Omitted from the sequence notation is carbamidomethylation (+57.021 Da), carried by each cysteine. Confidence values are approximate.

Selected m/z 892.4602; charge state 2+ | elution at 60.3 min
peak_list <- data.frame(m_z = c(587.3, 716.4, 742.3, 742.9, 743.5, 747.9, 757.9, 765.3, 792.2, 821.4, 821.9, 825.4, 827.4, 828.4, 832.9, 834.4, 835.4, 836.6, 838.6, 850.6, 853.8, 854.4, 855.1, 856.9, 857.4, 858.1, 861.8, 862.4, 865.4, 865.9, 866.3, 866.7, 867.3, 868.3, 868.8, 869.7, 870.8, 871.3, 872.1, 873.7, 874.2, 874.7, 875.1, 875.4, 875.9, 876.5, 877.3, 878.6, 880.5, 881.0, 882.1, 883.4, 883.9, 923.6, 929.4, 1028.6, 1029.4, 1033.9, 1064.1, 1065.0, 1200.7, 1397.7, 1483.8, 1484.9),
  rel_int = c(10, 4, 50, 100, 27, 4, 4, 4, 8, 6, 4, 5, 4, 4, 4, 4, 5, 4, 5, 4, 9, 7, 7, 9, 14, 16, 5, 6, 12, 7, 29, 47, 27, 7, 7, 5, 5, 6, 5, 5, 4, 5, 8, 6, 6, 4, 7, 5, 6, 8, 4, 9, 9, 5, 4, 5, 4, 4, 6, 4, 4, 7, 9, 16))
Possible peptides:
* NSVPGMGISQLLGNSGPR (prob. 0.90)
Precursor error: +0.7 ppm
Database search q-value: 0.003
Neutral mass: 1782.906 Da
Order not fixed by the main ion series: N1-S2, P4-I8, S9-L12, G13-R18
Interpreted peaks:
mz,ion
587.3,y6
1028.6,y10
1483.8,y15
742.3,y15++
792.2,y16++ +V
923.6,y9-H2O
825.4,b9-H2O
883.4,p-H2O++

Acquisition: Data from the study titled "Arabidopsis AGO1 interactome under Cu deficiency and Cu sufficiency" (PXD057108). The biological source of the sample is Arabidopsis thaliana. Experimental condition: strain: Col-0; material: seedlings; time: 12 days growth; extract: Strep-Tactin affinity purification of TST-AGO1 complexes. Peptides were generated by digestion with trypsin. Mass spectrometer Orbitrap Fusion, fragmentation CID. Low-resolution MS/MS; allow 0.5 m/z on fragment masses.